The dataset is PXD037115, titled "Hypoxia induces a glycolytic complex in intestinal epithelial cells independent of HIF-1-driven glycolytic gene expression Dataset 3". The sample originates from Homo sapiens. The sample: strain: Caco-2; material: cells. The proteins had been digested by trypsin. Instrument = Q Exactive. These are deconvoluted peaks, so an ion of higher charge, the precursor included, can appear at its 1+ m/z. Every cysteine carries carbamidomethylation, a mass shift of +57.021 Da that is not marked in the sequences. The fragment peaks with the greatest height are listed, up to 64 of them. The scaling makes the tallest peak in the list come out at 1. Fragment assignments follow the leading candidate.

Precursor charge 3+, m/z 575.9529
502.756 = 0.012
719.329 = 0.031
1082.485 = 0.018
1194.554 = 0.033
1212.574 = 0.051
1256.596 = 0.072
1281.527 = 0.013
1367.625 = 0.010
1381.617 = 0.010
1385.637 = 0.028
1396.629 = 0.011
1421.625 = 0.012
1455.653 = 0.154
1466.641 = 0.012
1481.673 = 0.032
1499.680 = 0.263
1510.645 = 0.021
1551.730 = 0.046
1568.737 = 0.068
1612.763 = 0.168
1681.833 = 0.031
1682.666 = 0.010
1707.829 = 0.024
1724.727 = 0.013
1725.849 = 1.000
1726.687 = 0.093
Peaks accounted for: nothing assigned
ID: none found
Precursor neutral mass: 1724.837 Da